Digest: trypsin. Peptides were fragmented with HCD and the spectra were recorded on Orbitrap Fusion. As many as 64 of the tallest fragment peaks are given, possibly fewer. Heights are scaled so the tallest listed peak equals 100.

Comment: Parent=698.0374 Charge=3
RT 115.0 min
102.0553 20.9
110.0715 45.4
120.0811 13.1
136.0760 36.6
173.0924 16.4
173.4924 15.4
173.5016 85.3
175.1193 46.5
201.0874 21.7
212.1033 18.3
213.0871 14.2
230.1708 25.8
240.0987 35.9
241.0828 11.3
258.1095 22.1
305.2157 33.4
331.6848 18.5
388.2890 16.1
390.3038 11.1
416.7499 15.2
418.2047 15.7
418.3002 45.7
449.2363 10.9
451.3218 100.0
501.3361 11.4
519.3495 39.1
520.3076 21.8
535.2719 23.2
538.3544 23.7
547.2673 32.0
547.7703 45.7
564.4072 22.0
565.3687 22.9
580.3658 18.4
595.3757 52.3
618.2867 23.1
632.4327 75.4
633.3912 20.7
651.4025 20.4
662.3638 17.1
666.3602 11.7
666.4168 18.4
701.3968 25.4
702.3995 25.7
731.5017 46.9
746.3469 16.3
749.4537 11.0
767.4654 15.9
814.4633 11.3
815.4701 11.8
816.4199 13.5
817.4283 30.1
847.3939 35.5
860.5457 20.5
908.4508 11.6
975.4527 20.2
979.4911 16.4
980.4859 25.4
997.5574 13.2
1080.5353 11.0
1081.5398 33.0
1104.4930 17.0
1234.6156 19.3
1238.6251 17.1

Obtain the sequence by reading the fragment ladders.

The neutral mass of the precursor (m/z 698.0374, 3+) is 2091.090 Da.

In the y series, reading runs from the C-terminus and begins at water plus a proton (19.018):
y1 175.1193: +156.1015 = R
y3 418.2047: +243.0854 = a gap that may be D + Q, or E + N, or G + W (this step gives no order)
y5 618.2867: +200.0820 = a gap that may be A + E (this step gives no order)
y6 746.3469: +128.0602 = Q
y7 847.3939: +101.0470 = T
y8 975.4527: +128.0588 = Q
y9 1104.4930: +129.0403 = E
Taking the last y ion from MH+ leaves 987.60 = an unresolved gap

Here is the b series, read from the N-terminus and starting from a proton (1.007):
b1 418.3002: +417.2929 = L/I with the terminal +304.21
b2 519.3495: +101.0493 = T
b3 632.4327: +113.0832 = L/I
b4 731.5017: +99.0690 = V
b5 860.5457: +129.0440 = E

Between the cleavages of b 860.5457 and y 1104.4930, by the precursor mass: 128.07 = Q

From these steps alone: [TMTpro]-LTLVEQEQTQ[gap 200.0820][gap 243.0854]R. L is written for L/I.

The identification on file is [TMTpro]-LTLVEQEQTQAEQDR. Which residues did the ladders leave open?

200.0820 = AE (calculated 200.080)
243.0854 = QD (calculated 243.086)
Total: 2091.077 Da calculated, 2091.090 Da from the precursor.

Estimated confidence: high
Peak identities: 102.0553 -> imm(E), 175.1193 -> y1, 305.2157 -> tag ion, 390.3038 -> a1, 418.2047 -> y3, 418.3002 -> b1, 501.3361 -> b2-H2O, 519.3495 -> b2, 618.2867 -> y5, 632.4327 -> b3, 731.5017 -> b4, 746.3469 -> y6, 847.3939 -> y7, 860.5457 -> b5, 975.4527 -> y8, 1104.4930 -> y9